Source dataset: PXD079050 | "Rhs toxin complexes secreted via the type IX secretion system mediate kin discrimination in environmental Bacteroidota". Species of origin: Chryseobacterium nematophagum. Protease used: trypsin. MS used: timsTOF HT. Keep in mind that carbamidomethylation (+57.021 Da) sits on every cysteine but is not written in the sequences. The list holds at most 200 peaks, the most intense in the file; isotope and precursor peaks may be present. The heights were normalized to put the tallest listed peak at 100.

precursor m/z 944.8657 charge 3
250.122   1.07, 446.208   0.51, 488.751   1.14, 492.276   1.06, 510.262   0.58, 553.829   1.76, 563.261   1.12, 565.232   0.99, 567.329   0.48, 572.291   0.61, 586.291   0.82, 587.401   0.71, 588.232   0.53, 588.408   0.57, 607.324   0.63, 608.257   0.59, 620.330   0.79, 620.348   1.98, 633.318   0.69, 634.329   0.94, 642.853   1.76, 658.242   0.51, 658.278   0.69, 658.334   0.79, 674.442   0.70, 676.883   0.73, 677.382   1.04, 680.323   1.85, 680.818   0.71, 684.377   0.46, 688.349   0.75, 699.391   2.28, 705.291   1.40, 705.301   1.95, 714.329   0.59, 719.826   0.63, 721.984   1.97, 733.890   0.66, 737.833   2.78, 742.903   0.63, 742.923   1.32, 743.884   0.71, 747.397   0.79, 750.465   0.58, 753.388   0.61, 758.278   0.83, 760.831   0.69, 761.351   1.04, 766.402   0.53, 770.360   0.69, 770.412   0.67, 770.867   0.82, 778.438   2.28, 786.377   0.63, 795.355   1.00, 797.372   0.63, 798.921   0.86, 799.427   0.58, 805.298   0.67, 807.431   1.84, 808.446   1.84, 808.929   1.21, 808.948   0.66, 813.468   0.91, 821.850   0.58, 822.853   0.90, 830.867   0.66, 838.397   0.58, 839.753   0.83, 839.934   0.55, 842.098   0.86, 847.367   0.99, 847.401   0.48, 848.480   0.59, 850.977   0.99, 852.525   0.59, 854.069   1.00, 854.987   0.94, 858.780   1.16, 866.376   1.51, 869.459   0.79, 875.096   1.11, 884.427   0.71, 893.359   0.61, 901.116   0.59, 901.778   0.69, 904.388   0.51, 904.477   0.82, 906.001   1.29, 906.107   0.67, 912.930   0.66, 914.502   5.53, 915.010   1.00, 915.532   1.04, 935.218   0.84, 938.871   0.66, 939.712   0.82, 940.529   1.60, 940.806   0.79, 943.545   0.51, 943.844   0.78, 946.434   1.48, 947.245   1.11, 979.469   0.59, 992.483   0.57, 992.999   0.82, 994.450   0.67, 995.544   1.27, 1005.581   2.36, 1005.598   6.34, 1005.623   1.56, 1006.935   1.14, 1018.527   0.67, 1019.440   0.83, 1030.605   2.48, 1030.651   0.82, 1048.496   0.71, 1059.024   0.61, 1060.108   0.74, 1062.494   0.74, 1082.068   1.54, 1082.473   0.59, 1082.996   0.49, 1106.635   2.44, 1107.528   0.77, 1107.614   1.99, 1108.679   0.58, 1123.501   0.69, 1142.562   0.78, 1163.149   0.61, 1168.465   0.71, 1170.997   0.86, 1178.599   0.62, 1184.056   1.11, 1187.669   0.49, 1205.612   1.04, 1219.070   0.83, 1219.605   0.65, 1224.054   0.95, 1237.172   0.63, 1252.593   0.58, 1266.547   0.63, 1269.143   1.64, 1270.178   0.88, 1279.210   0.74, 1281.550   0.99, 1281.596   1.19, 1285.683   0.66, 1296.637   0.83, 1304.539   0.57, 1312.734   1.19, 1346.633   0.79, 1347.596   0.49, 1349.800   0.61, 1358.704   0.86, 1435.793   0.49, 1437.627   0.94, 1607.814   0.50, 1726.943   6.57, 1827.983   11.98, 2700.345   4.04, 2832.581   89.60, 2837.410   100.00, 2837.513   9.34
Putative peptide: KSIYQPNKPIDISELTPGTYILTIK, probable
Formula: C131H214N30O39
Calculated mass: 2831.5684 Da
Share of listed intensity explained: 37%
Bond coverage: 9 of 24
Protein's organism: Chryseobacterium nematophagum
Order not shown by the fragments: K1-Y4, P6-D11, P17-T19, Y20-K25
Annotated peaks:
2832.581 → p
1827.983 → b16
1726.943 → b15
1005.598 → y9
914.502 → b16^2
1106.635 → y10
699.391 → b12^2
620.348 → b5
807.431 → b14^2
553.829 → y10^2
642.853 → b11^2
742.923 → b13^2
906.001 → b16-NH3^2
492.276 → b4
915.010 → b16^2 M+1
634.329 → b11-NH3^2
798.921 → b14-NH3^2
938.871 → p-H2O^3
750.465 → y6
799.427 → b14-NH3^2 M+1
1435.793 → y13